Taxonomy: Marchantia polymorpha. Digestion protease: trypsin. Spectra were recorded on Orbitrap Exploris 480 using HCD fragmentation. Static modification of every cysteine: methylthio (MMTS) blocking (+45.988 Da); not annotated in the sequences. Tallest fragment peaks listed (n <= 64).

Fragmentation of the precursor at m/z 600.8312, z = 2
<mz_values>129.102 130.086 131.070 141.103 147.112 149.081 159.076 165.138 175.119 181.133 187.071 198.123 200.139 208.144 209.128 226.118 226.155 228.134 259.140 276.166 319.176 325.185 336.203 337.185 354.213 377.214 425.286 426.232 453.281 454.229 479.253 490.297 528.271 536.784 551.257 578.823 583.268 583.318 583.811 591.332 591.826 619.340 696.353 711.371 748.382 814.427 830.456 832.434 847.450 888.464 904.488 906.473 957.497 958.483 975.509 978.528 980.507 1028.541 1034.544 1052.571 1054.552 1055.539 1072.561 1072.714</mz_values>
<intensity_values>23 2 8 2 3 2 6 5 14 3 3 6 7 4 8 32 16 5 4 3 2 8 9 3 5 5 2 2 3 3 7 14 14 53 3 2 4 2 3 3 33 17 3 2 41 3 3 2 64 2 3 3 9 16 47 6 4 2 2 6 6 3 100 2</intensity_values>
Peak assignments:
- y9, 1072.561
- y7, 847.450
- y9++, 536.784
- y8, 975.509
- y6, 748.382
- prec-H2O++, 591.826
- int PQ, 226.118
- y5, 619.340
- b2, 226.155
- y8-NH3, 958.483
- y4, 490.297
- y9-NH3++, 528.271
- y1, 175.119
- y8-H2O, 957.497
- b3-H2O, 336.203
- b2-NH3, 209.128
- int PQV, 325.185
- y8-H2O++, 479.253
- int QV-CO, 200.139
- int PQ-CO, 198.123
- y9-H2O, 1054.552
- y3, 377.214
- b3, 354.213
- int QV, 228.134
- int PQVEE, 583.268
- y2-NH3, 259.140
- b2-H2O, 208.144
- y9-NH3, 1055.539
- int PQVE, 454.229
- b4, 453.281
- y2, 276.166
- b3-NH3, 337.185
- int PQVEEL, 696.353
- b6, 711.371
- a4, 425.286
Sequence: KPQVEELTTR (almost certain)
PTMs: none
Calculated mass: 1199.6510 Da
Mass error: -2.6 ppm
Matched intensity: 83%
Precursor neutral mass: 1199.648 Da